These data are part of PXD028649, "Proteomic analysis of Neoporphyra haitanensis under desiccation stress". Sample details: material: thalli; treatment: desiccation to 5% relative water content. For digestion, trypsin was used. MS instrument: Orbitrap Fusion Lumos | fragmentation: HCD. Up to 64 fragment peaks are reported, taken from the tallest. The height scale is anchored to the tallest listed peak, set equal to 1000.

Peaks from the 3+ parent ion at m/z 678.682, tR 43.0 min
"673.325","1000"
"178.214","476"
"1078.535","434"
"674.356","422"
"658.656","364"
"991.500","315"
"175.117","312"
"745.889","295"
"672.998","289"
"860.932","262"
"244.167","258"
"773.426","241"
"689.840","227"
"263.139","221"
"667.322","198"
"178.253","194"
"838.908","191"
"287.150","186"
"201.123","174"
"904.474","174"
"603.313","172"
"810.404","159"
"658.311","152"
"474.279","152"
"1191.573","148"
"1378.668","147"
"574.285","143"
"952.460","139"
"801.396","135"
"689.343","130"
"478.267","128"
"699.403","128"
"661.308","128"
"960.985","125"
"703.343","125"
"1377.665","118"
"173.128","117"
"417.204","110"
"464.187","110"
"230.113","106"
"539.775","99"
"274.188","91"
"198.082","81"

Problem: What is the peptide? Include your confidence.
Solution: LSNTQLDALSSMVAEGNKR
Match confidence: firm, 99%

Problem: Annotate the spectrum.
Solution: 173.128: a_2; 175.117: y_1; 201.123: b_2; 230.113: int. TQ; 474.279: y_4; 539.775: y_10 2+; 603.313: y_5; 672.998: precursor-NH3 3+; 674.356: y_6; 689.343: y_13 2+; 745.889: y_14 2+; 773.426: y_7; 801.396: y_15-NH3 2+; 904.474: y_8; 952.460: y_18-NH3 2+; 960.985: y_18 2+; 991.500: y_9; 1078.535: y_10; 1377.665: y_13; 1378.668: y_13 M+1

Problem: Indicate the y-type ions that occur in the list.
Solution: y1, y4, y5, y6, y7, y8, y9, y10, y13, y14 and y18.